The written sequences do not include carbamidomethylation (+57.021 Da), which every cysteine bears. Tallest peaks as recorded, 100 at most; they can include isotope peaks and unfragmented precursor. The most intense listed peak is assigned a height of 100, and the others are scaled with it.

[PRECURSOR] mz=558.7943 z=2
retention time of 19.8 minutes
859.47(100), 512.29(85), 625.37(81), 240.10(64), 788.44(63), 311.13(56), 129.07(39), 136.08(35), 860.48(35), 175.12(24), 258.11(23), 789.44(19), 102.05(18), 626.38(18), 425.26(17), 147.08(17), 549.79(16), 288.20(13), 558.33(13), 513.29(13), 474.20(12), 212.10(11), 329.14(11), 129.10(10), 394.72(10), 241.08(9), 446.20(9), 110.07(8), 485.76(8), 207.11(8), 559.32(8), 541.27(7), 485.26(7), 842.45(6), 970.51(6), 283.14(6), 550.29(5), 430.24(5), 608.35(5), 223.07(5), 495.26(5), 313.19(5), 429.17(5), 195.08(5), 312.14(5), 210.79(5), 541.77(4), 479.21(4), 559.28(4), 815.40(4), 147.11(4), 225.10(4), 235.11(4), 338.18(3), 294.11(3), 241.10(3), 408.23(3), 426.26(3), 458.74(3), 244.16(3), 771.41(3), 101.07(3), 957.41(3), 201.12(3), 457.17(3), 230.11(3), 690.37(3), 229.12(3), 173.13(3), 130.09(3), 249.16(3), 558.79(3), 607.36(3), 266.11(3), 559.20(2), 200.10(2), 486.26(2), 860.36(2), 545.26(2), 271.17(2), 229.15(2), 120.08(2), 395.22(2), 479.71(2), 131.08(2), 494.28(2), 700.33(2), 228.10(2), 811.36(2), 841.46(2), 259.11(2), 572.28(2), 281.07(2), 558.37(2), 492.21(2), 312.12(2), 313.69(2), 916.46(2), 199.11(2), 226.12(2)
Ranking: {"EQAYLSHIR": 0.99}
Mods: none | Molecular formula: C49H77N15O15 | Mass error: +1.5 ppm | Intensity explained: 80% | Backbone bonds with an ion: 7 of 8 | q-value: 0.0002 | Source protein: ATP synthase subunit alpha (LOC116299282, A0A6P8ICY6) | Residues: 510-518 | Observed mass: 1115.574 Da | Peptide ends: one end was not made by the enzyme | Residues the ladder does not order: E1-Q2
Fragment ions: y1 (175.12), y2 (288.20), y3 (425.26), y4 (512.29), y5 (625.37), y5^2 (313.19), y6 (788.44), y6^2 (394.72), y7 (859.47), y7^2 (430.24), b2 (258.11), b3 (329.14), b4 (492.21), y2-NH3 (271.17), y3-NH3 (408.23), y4-H2O (494.28), y4-NH3 (495.26), y5-H2O (607.36), y5-NH3 (608.35), y6-NH3 (771.41), y7-H2O (841.46), y7-NH3 (842.45), y8-NH3 (970.51), y8-H2O^2 (485.26), y8-NH3^2 (485.76), b2-H2O (240.10), b2-NH3 (241.08), b3-H2O (311.13), b3-NH3 (312.12), b4-H2O (474.20), b7-H2O (811.36), a1 (102.05), a2 (230.11), parent-H2O^2 (549.79), parent^2 (558.79), int(LS-CO) (173.13), int(QA) (200.10), int(LS) (201.12), int(AY-CO) (207.11), int(SH) (225.10), int(AY) (235.11), int(LSH) (338.18), immonium Q (101.07), immonium H (110.07), immonium Y (136.08), b2-H2O+i (241.10), b2+i (259.11), b3-H2O+i (312.14), y5^2+i (313.69), y6^2+i (395.22), y3+i (426.26), y8-NH3^2+i (486.26), y4+i (513.29), parent-H2O^2+i (550.29), y5+i (626.38), y6+i (789.44), y7+i (860.48)

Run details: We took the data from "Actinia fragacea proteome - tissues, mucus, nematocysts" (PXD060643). The sample was obtained from Actinia fragacea. Conditions of this sample: extract: SDT buffer protein extract, trypsin digest. Enzyme: trypsin. Recorded on Q Exactive HF.